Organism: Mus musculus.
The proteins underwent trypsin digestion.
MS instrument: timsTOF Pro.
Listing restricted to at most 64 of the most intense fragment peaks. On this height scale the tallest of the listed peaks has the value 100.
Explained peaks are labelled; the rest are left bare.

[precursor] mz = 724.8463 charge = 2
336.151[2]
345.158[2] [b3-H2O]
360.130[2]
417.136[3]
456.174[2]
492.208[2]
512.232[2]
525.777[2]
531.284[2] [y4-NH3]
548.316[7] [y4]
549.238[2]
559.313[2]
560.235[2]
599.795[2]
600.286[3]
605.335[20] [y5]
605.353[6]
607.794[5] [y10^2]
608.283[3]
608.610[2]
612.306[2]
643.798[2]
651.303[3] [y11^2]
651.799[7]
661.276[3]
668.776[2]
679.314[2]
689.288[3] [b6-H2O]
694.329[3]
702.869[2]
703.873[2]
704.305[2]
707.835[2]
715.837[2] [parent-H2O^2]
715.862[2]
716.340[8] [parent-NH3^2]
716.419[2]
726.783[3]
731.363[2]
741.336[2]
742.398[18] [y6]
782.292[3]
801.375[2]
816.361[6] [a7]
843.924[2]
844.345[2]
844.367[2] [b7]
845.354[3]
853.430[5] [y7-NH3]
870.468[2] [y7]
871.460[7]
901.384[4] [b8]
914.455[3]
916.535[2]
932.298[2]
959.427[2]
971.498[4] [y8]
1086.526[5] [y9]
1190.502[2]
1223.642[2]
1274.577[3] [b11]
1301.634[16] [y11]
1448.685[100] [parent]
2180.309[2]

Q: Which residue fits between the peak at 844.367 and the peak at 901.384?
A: The gap amounts to 57.017; the matching residue is glycine (G) at residue mass 57.021.

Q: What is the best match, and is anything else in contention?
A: FSQDTQHGPYLR (secure)

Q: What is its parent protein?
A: Radial spoke head protein 6 homolog A (Rsph6a, Q8CDR2), residues 150 to 161.

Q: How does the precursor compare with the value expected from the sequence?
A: The theoretical m/z is 724.8495, which gives an error of -4.4 ppm.